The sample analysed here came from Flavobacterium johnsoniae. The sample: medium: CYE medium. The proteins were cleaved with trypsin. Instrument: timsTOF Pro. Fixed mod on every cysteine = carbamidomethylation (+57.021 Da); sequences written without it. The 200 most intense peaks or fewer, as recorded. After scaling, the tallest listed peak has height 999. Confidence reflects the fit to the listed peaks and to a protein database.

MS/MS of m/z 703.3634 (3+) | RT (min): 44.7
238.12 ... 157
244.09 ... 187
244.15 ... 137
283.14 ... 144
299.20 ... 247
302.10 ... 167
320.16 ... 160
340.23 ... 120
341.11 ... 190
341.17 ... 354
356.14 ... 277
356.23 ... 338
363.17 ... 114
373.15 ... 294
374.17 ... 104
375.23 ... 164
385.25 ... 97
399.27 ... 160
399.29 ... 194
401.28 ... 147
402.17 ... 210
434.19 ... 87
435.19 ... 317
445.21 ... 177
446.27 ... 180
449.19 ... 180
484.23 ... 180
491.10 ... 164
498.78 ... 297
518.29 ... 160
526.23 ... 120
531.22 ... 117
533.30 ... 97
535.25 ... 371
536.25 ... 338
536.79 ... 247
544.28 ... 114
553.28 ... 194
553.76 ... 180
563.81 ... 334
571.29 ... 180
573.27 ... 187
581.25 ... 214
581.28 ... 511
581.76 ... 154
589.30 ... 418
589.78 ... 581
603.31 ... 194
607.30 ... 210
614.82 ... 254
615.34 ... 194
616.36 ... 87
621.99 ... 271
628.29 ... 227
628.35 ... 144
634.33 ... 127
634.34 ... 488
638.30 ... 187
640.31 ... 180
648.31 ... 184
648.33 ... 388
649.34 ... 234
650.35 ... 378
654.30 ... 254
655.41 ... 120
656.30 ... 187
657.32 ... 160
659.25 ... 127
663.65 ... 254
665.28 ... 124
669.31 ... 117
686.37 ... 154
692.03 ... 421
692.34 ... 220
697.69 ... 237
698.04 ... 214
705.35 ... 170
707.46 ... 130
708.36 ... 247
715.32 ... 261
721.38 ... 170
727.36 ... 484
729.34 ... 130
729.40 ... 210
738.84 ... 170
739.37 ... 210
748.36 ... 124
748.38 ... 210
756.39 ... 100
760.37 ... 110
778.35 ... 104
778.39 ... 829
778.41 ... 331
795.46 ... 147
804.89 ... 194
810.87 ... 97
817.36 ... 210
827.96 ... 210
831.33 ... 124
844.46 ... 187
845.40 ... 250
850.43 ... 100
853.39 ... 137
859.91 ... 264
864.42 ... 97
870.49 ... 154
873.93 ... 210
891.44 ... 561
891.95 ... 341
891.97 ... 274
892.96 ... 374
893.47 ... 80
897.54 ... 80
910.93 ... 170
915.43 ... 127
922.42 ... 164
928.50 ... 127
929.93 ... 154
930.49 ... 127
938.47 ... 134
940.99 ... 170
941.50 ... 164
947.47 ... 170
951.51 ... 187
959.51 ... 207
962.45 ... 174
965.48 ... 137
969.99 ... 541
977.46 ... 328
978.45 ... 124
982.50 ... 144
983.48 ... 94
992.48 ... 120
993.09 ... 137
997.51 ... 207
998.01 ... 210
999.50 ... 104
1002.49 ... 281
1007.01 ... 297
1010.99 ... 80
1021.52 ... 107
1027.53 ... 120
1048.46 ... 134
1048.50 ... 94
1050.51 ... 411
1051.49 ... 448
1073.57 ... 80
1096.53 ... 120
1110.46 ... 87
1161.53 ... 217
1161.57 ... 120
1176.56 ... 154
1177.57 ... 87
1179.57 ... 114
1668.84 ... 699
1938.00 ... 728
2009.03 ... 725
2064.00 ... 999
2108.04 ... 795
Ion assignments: 375.23: y3+ +ISR, 446.27: y4+ +A, 533.30: y5+ +S, 634.34: y6+ +T, 721.38: y7+ +S, 778.41: y8+ +G, 982.50: y10+ +FG, 1096.53: y11+ +N, 727.36: y14++ +RNS, 891.44: y17++ +NIT, 940.99: y18++ +V, 1938.00: y19+ +G, 2009.03: y20+ +A, 563.81: b11++, 965.48: y10-NH3+, 640.31: y13-H2O++, 657.32: b13-NH3++, 697.69: precursor-NH3+++, 891.95: y17++ isotope, 941.50: y18++ isotope
Possible identities: {"VAGVNITRNSNFGGSTSAISR": "99%"}
Mods: none | Monoisotopic mass: 2107.0770 Da | Bond coverage: 13 of 20 | From protein: SusC-like TonB-dependent receptor (Fjoh_0403, A5FMY7) | Taxon: Flavobacterium johnsoniae | Neutral mass: 2107.068 Da